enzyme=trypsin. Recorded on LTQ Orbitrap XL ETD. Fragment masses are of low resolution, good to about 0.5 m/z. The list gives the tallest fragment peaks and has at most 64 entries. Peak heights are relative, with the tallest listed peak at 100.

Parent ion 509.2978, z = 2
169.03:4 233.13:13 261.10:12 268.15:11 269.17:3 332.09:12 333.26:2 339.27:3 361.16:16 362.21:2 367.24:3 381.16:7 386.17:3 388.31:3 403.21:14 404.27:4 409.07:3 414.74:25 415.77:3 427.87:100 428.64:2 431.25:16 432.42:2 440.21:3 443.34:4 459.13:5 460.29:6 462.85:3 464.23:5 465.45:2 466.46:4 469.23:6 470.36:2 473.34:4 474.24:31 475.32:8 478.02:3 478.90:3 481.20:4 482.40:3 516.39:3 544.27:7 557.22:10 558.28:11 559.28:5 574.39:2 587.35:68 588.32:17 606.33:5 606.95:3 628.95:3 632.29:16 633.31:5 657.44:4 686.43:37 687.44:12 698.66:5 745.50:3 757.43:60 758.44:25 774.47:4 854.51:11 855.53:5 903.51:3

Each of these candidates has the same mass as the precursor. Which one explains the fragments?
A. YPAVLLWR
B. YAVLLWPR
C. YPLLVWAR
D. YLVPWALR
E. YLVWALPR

Choice A (YPAVLLWR). b and y ions matched: 12 for A, 2 for B, 5 for C, 3 for D and 3 for E.

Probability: 0.99
Interpreted peaks: 233.13 a2, 261.10 b2, 332.09 b3, 361.16 y2, 362.21 y2 13C, 403.21 a4, 427.87 y7++, 431.25 b4, 432.42 b4 13C, 474.24 y3, 475.32 y3 13C, 544.27 b5, 587.35 y4, 588.32 y4 13C, 657.44 b6, 686.43 y5, 687.44 y5 13C, 757.43 y6, 758.44 y6 13C, 854.51 y7, 855.53 y7 13C